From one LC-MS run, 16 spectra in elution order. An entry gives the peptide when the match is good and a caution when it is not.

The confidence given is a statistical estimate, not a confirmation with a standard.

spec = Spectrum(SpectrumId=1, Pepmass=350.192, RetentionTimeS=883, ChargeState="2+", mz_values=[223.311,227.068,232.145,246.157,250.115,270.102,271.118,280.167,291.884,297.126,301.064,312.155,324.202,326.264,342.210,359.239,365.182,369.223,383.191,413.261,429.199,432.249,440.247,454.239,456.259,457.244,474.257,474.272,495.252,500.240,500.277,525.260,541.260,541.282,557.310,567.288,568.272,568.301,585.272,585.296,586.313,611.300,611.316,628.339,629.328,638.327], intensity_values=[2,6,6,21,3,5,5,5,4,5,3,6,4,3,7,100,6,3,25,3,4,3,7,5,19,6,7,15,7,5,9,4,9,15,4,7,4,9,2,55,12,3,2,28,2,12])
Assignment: AAT[Dehydrated]DLAR, probability 0.75 or AATD[Dehydrated]LAR, probability 0.15
Neutral mass: 698.369 Da
Annotated peaks, assuming the first: 246.157: y2, 312.155: internal T[Dehydrated]DL, 342.210: y3-NH3, 359.239: y3, 454.239: b5, 456.259: y4-H2O, 457.244: y4-NH3, 474.272: y4, 525.260: b6, 557.310: y5, 611.316: y6-NH3, 628.339: y6

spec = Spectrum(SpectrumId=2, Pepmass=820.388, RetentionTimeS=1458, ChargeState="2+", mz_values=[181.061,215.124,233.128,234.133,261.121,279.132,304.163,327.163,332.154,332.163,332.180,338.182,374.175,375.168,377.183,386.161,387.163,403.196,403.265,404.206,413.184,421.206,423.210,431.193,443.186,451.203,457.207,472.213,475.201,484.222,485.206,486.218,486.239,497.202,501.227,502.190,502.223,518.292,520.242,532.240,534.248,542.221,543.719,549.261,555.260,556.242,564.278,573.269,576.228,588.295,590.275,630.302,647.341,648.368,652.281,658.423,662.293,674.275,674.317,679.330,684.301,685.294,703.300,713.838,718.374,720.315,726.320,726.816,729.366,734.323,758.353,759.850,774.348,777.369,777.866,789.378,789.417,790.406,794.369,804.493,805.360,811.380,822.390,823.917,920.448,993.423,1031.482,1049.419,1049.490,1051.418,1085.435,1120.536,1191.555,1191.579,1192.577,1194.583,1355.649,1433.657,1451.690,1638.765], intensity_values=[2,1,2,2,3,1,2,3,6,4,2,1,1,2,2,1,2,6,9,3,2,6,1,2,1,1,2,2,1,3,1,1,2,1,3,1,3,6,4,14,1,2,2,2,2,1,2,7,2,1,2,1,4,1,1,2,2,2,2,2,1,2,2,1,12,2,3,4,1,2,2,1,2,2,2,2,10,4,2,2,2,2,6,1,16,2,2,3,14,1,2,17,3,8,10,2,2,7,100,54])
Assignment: STPYAAQ[Deamidated]MAAEDAGKK, probability 0.99
Neutral mass: 1638.761 Da
Annotated peaks: 332.163: internal PYA, 403.196: internal PYAA, 403.265: y4, 431.193: b4-H2O, 502.223: b5-H2O, 518.292: y5, 520.242: b5, 532.240: internal PYAAQ[Deamidated], 573.269: b6-H2O, 630.302: y6-NH3, 647.341: y6, 703.300: b7-NH3, 718.374: y7, 720.315: b7, 789.417: y8, 811.380: precursor-H2O++, 920.448: y9, 993.423: b10, 1031.482: y10-H2O, 1049.490: y10, 1120.536: y11, 1191.579: y12, 1192.577: y12 isotope, 1433.657: y14-H2O, 1451.690: y14

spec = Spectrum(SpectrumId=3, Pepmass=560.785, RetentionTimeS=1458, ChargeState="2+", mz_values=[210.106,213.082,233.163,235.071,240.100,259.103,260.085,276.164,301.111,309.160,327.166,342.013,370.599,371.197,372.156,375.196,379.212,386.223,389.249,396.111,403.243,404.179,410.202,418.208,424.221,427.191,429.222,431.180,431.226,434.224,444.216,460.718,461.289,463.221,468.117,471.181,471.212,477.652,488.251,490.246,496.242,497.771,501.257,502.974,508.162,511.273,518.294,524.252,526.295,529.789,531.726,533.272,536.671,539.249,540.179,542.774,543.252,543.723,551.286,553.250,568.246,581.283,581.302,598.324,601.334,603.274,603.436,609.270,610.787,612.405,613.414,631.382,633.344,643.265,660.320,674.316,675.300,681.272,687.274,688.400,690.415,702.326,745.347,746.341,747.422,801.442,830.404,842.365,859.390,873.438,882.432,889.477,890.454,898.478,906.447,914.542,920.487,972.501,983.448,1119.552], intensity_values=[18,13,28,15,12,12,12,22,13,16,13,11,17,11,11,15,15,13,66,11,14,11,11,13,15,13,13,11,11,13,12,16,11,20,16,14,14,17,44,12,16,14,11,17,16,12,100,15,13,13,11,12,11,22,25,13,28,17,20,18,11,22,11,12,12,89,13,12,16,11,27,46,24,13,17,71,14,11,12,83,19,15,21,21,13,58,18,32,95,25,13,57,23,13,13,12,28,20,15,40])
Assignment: ETSNGLELTR selected as M+1, probability 0.98
Neutral mass: 1119.555 Da (M+1 peak)
Annotated peaks: 259.103: internal SNG, 276.164: y2, 389.249: y3, 471.181: b5-H2O, 501.257: y4-NH3, 518.294: y4, 551.286: precursor-H2O++, 631.382: y5, 688.400: y6, 889.477: y8, 972.501: y9-H2O

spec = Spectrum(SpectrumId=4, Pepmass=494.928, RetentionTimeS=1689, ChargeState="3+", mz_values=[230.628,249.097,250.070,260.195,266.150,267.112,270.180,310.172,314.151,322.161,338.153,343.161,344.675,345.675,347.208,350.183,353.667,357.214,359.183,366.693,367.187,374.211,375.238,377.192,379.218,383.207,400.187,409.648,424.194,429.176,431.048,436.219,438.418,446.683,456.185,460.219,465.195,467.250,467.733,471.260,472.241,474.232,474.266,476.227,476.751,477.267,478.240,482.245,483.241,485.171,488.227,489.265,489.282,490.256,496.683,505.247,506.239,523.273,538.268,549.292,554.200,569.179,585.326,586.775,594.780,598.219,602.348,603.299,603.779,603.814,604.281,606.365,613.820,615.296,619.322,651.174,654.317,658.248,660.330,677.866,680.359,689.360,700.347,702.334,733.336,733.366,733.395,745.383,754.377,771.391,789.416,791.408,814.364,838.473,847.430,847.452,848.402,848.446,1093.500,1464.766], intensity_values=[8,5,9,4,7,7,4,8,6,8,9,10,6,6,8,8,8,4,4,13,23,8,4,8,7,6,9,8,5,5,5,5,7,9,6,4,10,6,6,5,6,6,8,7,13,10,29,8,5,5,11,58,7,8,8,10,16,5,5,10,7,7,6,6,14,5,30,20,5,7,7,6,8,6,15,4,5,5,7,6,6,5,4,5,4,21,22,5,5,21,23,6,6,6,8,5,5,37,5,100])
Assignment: QKEHLNMLN[Deamidated]NLK, probability 0.50 or QKEHLNMLNN[Deamidated]LK, probability 0.45
Neutral mass: 1481.762 Da
Annotated peaks, assuming the first: 260.195: y2, 343.161: internal LN[Deamidated]N, 357.214: y3-NH3, 366.693: b6-H2O++, 367.187: b6-NH3++, 472.241: y4-NH3, 489.265: y4, 505.247: b4-H2O, 506.239: b4-NH3, 549.292: y9++, 585.326: y5-NH3, 602.348: y5, 603.299: b10-H2O++, 603.779: b10-NH3++, 613.820: y10++, 619.322: b5-NH3, 660.330: b11-NH3++, 677.866: y11++, 733.366: b6-NH3, 733.395: y6, 847.430: y7

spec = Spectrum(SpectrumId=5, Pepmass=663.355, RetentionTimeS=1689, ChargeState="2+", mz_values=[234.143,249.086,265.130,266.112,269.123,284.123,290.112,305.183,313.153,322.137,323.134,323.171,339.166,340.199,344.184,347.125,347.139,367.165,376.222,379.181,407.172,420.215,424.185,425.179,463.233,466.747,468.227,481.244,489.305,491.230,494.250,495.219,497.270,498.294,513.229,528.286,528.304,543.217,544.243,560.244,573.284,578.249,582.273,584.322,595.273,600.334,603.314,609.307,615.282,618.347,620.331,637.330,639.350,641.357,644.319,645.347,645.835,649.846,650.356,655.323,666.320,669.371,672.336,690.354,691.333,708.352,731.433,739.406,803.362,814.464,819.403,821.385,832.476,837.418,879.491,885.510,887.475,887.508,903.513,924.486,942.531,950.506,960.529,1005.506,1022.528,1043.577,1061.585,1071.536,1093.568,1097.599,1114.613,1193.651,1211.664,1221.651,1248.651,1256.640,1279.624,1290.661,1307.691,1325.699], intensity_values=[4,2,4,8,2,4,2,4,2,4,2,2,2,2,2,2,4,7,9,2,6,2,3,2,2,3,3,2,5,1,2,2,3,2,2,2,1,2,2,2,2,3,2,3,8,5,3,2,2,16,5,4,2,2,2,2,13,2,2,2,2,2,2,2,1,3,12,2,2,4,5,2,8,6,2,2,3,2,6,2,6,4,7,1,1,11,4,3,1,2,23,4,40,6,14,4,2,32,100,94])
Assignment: NPATGAT[Dehydrated]IEIAASK, probability 0.45 or NPAT[Dehydrated]GATIEIAASK, probability 0.40
Neutral mass: 1324.695 Da
Annotated peaks, assuming the first: 234.143: y2, 265.130: b3-H2O, 266.112: b3-NH3, 305.183: y3, 313.153: internal TGAT[Dehydrated], 367.165: b4-NH3, 376.222: y4, 424.185: b5-NH3, 481.244: internal PATGAT[Dehydrated], 489.305: y5, 495.219: b6-NH3, 600.334: y6-H2O, 618.347: y6, 690.354: b8-H2O, 731.433: y7, 814.464: y8, 819.403: b9-H2O, 837.418: b9, 885.510: y9, 942.531: y10, 950.506: b10, 1043.577: y11, 1097.599: y12-NH3, 1114.613: y12, 1193.651: y13-H2O, 1211.664: y13

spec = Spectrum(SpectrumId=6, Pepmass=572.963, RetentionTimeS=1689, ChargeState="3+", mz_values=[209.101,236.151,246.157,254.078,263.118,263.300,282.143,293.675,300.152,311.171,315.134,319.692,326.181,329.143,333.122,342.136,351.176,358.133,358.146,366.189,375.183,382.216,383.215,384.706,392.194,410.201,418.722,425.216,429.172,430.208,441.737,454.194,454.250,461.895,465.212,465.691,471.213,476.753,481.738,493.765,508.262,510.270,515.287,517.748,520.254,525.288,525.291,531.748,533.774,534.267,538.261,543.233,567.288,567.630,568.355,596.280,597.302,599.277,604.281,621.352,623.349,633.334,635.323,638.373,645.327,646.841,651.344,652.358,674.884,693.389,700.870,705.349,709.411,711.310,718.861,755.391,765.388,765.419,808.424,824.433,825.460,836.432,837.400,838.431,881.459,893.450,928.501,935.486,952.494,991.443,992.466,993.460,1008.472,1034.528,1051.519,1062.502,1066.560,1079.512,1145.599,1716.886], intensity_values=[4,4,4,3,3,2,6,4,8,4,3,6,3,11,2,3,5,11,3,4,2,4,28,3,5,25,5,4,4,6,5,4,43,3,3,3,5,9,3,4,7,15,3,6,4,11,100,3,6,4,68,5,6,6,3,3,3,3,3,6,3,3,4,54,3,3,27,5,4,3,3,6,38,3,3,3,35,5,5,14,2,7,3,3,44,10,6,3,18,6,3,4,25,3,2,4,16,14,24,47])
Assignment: QVAE[Dehydrated]QLNAGDALAAHAR, probability 0.85
Neutral mass: 1715.867 Da
Annotated peaks: 246.157: y2, 282.143: b3-NH3, 319.692: y6++, 351.176: internal AAHA, 358.133: internal NAGD, 366.189: y3-NH3, 383.215: y3, 392.194: b4-H2O, 410.201: b4, 454.250: y4, 476.753: y10++, 508.262: y5-NH3, 510.270: a5, 520.254: b5-H2O, 525.291: y5, 533.774: y11++, 538.261: b5, 567.288: precursor-NH3+++, 621.352: y6-NH3, 623.349: a6, 633.334: b6-H2O, 638.373: y6, 651.344: b6, 709.411: y7, 765.388: b7, 824.433: y8, 836.432: b8, 881.459: y9, 893.450: b9, 952.494: y10, 991.443: b10-NH3, 1008.472: b10, 1051.519: a11, 1079.512: b11, 1716.886: precursor

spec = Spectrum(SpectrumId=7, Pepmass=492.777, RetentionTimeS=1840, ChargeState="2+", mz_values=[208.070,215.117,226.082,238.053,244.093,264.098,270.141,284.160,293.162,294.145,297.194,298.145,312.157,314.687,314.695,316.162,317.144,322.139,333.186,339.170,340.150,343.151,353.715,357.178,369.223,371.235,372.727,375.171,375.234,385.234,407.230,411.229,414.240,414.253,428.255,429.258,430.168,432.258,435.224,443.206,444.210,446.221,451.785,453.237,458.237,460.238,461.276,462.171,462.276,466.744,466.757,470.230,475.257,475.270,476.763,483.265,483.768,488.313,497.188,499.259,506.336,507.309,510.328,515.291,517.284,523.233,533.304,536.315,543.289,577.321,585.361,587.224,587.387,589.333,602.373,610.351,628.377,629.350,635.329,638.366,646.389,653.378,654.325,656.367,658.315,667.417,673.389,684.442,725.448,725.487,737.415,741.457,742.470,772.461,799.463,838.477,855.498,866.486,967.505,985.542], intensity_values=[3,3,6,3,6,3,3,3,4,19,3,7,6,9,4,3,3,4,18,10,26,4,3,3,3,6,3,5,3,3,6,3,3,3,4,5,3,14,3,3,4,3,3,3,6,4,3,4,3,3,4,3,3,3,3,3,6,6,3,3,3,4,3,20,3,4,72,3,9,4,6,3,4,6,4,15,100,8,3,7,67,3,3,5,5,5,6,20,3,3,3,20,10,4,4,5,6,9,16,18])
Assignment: ENLLT[Dehydrated]VTGR, probability 0.45
Neutral mass: 983.539 Da
Annotated peaks: 215.117: y2-NH3, 226.082: b2-H2O, 244.093: b2, 284.160: internal T[Dehydrated]VT, 314.695: y6++, 316.162: y3-NH3, 333.186: y3, 339.170: b3-H2O, 340.150: b3-NH3, 357.178: b3, 371.235: y7++, 414.240: y4-H2O, 428.255: y8++, 432.258: y4, 453.237: b4-NH3, 483.768: precursor-H2O++, 515.291: y5, 628.377: y6, 635.329: b6-NH3, 741.457: y7, 838.477: y8-NH3, 855.498: y8

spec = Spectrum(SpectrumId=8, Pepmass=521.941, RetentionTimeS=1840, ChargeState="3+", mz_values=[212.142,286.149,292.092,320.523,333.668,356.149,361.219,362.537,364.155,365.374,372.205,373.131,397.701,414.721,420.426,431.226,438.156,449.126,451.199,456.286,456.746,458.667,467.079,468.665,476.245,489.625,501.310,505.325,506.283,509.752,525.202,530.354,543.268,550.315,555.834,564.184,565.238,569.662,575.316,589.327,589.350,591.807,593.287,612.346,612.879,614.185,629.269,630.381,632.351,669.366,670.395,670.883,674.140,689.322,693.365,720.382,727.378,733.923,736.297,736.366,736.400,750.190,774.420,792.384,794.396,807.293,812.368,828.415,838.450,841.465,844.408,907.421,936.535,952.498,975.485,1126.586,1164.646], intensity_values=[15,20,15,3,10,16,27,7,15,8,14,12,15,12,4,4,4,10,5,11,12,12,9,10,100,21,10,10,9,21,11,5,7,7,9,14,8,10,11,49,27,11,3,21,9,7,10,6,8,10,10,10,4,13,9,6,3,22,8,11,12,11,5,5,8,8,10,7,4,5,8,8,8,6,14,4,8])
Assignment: KQNLQDTFLN[Deamidated]SVR, probability 0.99
Neutral mass: 1562.801 Da
Annotated peaks: 361.219: y3, 414.721: b7++, 476.245: y4, 589.327: y5, 593.287: b10-H2O++, 612.346: b5, 727.378: b6, 736.400: y6, 828.415: b7, 975.485: b8

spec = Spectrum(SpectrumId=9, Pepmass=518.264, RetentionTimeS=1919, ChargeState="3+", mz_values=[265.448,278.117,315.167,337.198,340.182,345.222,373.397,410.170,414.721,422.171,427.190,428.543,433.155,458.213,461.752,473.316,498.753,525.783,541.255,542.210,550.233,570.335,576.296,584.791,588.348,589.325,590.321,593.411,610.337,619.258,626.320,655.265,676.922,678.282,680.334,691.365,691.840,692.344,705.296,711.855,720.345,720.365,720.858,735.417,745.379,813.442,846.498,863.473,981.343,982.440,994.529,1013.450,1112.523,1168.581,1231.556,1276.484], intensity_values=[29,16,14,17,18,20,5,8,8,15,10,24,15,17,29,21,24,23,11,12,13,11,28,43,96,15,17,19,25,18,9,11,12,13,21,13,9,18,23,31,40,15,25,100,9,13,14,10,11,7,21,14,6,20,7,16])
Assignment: LGDVSSMQFN[Deamidated]GLRK, probability 0.99
Neutral mass: 1551.770 Da
Annotated peaks: 473.316: y4, 541.255: b6-H2O, 584.791: y10++, 588.348: y5, 691.840: y12++, 720.345: y13++, 735.417: y6, 863.473: y7, 994.529: y8, 1168.581: y10

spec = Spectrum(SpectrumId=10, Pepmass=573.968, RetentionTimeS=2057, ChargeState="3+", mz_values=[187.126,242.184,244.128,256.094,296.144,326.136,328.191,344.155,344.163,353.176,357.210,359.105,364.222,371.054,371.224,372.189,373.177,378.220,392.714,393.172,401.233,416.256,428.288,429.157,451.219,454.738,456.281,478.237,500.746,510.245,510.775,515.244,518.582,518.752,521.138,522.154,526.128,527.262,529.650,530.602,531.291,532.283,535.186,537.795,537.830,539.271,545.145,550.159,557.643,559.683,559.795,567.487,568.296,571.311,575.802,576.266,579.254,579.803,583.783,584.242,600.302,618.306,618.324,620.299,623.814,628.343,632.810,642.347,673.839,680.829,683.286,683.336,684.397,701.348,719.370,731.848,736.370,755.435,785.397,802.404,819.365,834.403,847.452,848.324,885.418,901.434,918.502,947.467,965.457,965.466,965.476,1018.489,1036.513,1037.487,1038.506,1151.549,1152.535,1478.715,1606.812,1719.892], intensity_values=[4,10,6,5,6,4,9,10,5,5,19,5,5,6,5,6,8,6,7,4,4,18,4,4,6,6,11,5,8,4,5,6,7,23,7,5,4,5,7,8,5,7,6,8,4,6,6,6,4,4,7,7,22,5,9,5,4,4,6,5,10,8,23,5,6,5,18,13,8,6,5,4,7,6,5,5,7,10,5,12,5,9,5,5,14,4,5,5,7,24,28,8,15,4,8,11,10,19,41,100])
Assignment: LKDVLDAYT[Dehydrated]TSDLQR, probability 0.80 or LKDVLDAYTT[Dehydrated]SDLQR, probability 0.10
Neutral mass: 1718.882 Da
Annotated peaks, assuming the first: 242.184: b2, 357.210: b3, 378.220: b7++, 416.256: y3, 428.288: a4, 456.281: b4, 510.245: y9-NH3++, 518.752: y9++, 531.291: y4, 568.296: precursor-NH3+++, 576.266: y10++, 600.302: y5-H2O, 618.324: y5, 623.814: y11-H2O++, 632.810: y11++, 673.839: y12-NH3++, 684.397: b6, 701.348: y6-H2O, 719.370: y6, 755.435: b7, 802.404: y7, 918.502: b8, 947.467: y8-H2O, 965.466: y8, 1018.489: y9-H2O, 1036.513: y9, 1151.549: y10, 1478.715: y13, 1606.812: y14, 1719.892: precursor

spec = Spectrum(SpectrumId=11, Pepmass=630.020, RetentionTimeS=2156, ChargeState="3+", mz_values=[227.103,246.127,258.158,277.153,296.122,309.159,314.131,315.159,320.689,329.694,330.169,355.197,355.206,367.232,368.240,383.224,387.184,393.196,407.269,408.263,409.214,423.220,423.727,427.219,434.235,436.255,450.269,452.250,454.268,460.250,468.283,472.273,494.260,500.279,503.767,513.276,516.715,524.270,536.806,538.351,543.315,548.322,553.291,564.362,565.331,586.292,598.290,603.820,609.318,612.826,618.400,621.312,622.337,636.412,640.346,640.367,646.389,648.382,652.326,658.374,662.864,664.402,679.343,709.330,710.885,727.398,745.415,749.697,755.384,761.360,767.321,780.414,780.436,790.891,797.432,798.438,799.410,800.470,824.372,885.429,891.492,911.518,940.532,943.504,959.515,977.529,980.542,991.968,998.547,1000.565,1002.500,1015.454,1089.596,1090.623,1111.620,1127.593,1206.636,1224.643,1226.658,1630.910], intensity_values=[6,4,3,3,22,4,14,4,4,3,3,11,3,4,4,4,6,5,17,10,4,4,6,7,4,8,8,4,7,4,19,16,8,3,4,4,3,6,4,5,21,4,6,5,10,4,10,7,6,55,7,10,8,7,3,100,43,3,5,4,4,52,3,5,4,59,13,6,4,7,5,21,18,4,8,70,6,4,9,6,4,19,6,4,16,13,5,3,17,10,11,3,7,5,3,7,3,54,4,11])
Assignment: not identified
Neutral mass: 1887.038 Da

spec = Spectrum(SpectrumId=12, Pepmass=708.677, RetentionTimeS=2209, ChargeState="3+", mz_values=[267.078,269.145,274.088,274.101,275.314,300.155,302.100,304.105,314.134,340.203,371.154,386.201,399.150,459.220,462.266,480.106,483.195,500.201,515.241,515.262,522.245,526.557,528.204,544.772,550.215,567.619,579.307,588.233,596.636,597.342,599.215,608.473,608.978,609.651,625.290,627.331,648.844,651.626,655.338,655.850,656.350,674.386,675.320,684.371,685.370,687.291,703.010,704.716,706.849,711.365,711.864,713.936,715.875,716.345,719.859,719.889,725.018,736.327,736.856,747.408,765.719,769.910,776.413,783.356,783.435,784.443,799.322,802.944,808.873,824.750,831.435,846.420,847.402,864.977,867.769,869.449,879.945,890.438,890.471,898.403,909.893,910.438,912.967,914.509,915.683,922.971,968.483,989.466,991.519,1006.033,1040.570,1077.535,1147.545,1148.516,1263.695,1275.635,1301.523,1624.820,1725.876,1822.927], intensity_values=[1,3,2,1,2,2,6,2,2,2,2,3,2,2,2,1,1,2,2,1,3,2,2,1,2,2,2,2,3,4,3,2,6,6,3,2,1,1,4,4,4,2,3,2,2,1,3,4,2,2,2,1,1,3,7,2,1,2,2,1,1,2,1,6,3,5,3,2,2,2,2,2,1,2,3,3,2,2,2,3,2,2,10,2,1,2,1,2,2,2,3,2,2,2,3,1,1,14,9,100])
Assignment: N[Deamidated]GEPTSVEPGDKEVSGFVFK, probability 0.95
Neutral mass: 2123.009 Da
Annotated peaks: 274.101: a3, 302.100: b3, 371.154: a4, 399.150: b4, 500.201: b5, 597.342: y5, 655.338: y12++, 684.371: y6, 703.010: precursor-NH3+++, 719.859: y13++, 783.435: y7, 989.466: b19++, 1040.570: y9, 1624.820: y15, 1725.876: y16, 1822.927: y17

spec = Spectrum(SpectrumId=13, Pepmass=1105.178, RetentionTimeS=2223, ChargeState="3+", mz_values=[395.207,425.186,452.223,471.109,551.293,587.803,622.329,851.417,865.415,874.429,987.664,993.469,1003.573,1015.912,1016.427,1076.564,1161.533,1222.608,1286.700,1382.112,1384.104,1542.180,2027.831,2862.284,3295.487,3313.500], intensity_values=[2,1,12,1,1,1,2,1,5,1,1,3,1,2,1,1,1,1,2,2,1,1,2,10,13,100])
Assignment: LLINHPLDC[Carbamidomethyl]PIC[Carbamidomethyl]DQGGEC[Carbamidomethyl]DLQDQAVGYGR, probability 0.90
Neutral mass: 3312.512 Da
Annotated peaks: 395.207: y3, 452.223: y4, 551.293: y5, 622.329: y6, 865.415: y8, 993.469: y9, 1076.564: b9, 1286.700: b11, 1382.112: b24++, 2027.831: y18, 2862.284: b25, 3313.500: precursor

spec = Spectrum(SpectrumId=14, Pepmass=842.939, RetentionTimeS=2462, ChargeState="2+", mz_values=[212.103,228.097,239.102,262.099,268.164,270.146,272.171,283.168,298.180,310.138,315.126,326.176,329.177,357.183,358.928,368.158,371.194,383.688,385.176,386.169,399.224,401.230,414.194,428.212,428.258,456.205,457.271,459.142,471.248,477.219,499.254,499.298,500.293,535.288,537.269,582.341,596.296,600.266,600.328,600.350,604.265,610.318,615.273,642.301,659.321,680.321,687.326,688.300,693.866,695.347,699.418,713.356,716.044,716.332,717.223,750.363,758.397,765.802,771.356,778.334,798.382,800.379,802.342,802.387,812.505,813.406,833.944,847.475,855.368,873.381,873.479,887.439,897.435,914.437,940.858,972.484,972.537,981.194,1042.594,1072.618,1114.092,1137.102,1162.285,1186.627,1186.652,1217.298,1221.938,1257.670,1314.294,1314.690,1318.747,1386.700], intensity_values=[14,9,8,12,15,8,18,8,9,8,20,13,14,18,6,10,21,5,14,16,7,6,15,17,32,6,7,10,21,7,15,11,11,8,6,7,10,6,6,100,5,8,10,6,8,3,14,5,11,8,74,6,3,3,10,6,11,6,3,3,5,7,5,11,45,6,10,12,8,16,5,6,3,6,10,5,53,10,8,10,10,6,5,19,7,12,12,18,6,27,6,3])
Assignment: ADIAGADVC[Carbamidomethyl]IVTAGVPR, probability 0.99
Neutral mass: 1683.863 Da
Annotated peaks: 272.171: y2, 371.194: b4, 428.212: b5, 428.258: y4, 499.254: b6, 499.298: y5, 582.341: y6-H2O, 600.350: y6, 695.347: b8-H2O, 699.418: y7, 713.356: b8, 812.505: y8, 833.944: precursor-H2O++, 855.368: b9-H2O, 873.381: b9, 972.537: y9, 1186.627: y11, 1257.670: y12, 1314.690: y13

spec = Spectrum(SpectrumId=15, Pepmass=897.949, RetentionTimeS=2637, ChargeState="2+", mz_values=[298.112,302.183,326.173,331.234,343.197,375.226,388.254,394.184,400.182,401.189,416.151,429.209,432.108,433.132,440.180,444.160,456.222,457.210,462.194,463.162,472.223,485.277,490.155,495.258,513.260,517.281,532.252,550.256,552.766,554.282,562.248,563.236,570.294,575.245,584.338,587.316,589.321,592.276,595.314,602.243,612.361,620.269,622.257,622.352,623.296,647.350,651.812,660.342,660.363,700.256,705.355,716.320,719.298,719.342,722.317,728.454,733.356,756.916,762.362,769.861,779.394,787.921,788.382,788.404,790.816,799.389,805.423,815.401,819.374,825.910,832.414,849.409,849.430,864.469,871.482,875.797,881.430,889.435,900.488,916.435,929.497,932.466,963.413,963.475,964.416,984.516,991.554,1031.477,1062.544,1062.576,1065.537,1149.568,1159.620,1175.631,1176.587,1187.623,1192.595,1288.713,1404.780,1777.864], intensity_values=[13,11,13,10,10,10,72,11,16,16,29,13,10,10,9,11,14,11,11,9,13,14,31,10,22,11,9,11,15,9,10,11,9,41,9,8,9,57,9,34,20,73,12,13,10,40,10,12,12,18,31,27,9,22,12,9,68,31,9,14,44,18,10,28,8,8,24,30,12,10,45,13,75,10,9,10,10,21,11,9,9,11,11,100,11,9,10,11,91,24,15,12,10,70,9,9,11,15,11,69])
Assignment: GYN[Deamidated]GNILVNAMC[Carbamidomethyl]VGLAK, probability 0.90 or GYNGN[Deamidated]ILVNAMC[Carbamidomethyl]VGLAK, probability 0.05
Neutral mass: 1793.883 Da
Annotated peaks, assuming the first: 331.234: y3, 388.254: y4, 400.182: internal N[Deamidated]GNI, 490.155: b5-NH3, 592.276: a6, 620.269: b6, 647.350: y6, 705.355: a7, 716.320: b7-NH3, 733.356: b7, 779.394: y15-NH3++, 787.921: y15++, 815.401: b8-NH3, 832.414: b8, 849.430: y8, 889.435: precursor-NH3++, 963.475: y9, 1062.544: y10, 1175.631: y11, 1288.713: y12

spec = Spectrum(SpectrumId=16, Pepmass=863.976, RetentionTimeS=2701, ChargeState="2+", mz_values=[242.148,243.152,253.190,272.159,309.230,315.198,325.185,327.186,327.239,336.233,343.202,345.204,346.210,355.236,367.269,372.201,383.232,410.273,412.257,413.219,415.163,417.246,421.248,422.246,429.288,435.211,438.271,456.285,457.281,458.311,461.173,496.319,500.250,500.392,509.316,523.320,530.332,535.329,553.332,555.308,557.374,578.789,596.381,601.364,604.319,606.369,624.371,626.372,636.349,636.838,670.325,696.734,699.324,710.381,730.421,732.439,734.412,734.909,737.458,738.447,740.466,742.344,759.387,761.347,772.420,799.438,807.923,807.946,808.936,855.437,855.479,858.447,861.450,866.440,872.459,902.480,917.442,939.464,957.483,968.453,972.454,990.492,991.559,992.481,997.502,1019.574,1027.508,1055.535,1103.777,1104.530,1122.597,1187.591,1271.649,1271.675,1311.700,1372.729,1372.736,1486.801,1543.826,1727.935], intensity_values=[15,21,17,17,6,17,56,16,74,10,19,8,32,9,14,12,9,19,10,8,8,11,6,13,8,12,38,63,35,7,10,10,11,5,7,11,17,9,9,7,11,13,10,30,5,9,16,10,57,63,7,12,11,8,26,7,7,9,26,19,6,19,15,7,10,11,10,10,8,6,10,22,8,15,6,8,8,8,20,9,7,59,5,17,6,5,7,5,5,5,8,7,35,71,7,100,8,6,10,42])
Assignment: IAGITPAIMEQ[Deamidated]ALAQAK, probability 0.98
Neutral mass: 1725.937 Da
Annotated peaks: 242.148: b3, 272.159: internal GIT, 327.239: a4, 343.202: internal AGIT, 346.210: y3, 355.236: b4, 383.232: internal ITPA, 417.246: y4, 438.271: b5-H2O, 456.285: b5, 461.173: internal MEQ[Deamidated]A, 530.332: y5, 535.329: b6-H2O, 553.332: b6, 596.381: a7, 601.364: y6, 606.369: b7-H2O, 624.371: b7, 636.349: y12++, 730.421: y7, 734.412: y14-H2O++, 734.909: y14-H2O++ isotope, 737.458: b8, 990.492: y9, 1271.675: y12, 1372.729: y13

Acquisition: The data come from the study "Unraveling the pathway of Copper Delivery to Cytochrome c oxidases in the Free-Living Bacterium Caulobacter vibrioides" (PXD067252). Sampled organism(s): Caulobacter vibrioides NA1000. Sample conditions: strain: NA1000; material: whole cells. Enzymatic digestion was performed using trypsin. MS used: timsTOF Pro.